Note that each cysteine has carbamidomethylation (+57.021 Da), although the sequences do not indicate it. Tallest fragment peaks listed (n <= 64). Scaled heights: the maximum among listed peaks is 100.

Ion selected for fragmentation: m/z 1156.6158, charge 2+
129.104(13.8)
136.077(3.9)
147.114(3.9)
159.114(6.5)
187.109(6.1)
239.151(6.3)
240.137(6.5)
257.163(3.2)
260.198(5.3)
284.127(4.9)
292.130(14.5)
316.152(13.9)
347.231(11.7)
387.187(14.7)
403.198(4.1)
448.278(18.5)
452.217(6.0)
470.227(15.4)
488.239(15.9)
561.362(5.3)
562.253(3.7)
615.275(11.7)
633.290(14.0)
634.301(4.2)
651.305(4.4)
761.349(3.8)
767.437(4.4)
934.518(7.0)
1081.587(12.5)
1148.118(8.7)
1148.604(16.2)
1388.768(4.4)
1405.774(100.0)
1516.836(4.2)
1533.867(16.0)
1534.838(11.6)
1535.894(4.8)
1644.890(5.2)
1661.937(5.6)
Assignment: SVEATYQKPNIFSNTAITSLK
Match confidence: secure
PTMs: none; Formula: C103H166N26O34; Precursor mass error: +4.8 ppm; Intensity explained: 81%; Bonds covered: 14 of 20; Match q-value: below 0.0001; Measured neutral mass: 2311.217 Da
Matched peaks:
y1-H2O: 129.104
Imm-Y: 136.077
y1: 147.114
a2: 159.114
b2: 187.109
int(QK): 257.163
y2: 260.198
int(YQ): 292.130
b3: 316.152
y3: 347.231
b4: 387.187
y4: 448.278
b5-H2O: 470.227
b5: 488.239
y5: 561.362
b6-H2O: 633.290
b6: 651.305
b7-H2O: 761.349
y14++: 767.437
y9: 934.518
y10: 1081.587
precursor-NH3++: 1148.118
y13-NH3: 1388.768
y13: 1405.774
y14-NH3: 1516.836
y14: 1533.867
y15-NH3: 1644.890
y15: 1661.937

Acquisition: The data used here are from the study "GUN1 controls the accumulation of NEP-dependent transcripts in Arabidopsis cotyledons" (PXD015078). Material from Arabidopsis thaliana was analysed. Sample details: strain: Col-0; genotype: wild type; material: seedlings (cotyledons); treatment: lincomycin; time: 6 days after sowing; extract: soluble protein fraction. Protein digestion was performed with trypsin. Mass spectrometer used: Q Exactive.